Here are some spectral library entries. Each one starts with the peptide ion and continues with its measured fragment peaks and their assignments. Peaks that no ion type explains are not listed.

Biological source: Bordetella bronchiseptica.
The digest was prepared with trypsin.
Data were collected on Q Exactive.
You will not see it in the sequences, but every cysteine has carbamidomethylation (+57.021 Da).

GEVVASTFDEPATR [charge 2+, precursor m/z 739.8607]
102.055	7	imm E
120.081	8	imm F
143.118	6	int. VA-CO
159.077	20	a2
169.098	2	int. PA
171.113	9	int. VA
171.149	17	int. VV-CO
175.119	13	y1
187.072	86	b2
199.144	13	int. VV
229.118	5	int. EV
258.145	18	a3
259.142	4	y2-NH3
263.103	2	int. FD
268.129	2	b3-H2O
270.145	3	int. PAT
270.182	4	int. VVA
276.167	3	y2
286.140	100	b3
330.180	2	y3-NH3
347.203	2	y3
357.215	6	a4
385.208	12	b4
427.231	14	y4-NH3
444.257	56	y4
543.279	2	b6
555.289	7	y5-H2O
573.299	49	y5
688.326	23	y6
835.396	26	y7
936.443	31	y8
1005.468	3	y9-H2O
1023.475	65	y9
1076.500	6	y10-H2O
1094.512	74	y10
1193.580	23	y11
1292.647	2	y12
Reliability: secure, 99%

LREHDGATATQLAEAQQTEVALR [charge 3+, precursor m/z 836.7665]
101.072	64	imm Q
102.056	25	imm E
110.072	64	imm H
173.092	31	int. AT
175.119	97	y1
185.129	30	int. LA
200.104	18	int. AQ
201.087	21	int. AE
212.103	21	int. TQ-H2O
229.118	30	int. EV
230.113	38	int. TQ
288.202	25	y2
359.241	38	y3
431.711	26	b8-H2O^2
458.307	40	y4
476.237	26	b9^2
517.753	38	b10-H2O^2
518.248	26	b10-NH3^2
581.783	59	b11-H2O^2
587.349	25	y5
590.789	47	b11^2
647.330	51	b12^2
651.318	46	b5
682.844	26	b13^2
688.400	58	y6
747.359	23	b14^2
779.375	37	b7
816.459	80	y7
927.489	29	y8-NH3
944.509	69	y8
951.462	38	b9
998.529	23	y9-NH3
1015.555	100	y9
1034.493	24	b10-H2O
1035.495	29	b10-NH3
1126.579	23	y10-H2O
1127.566	21	y10-NH3
1144.604	96	y10
1180.568	41	b11
1215.634	100	y11
1328.711	36	y12
Reliability: secure, 99%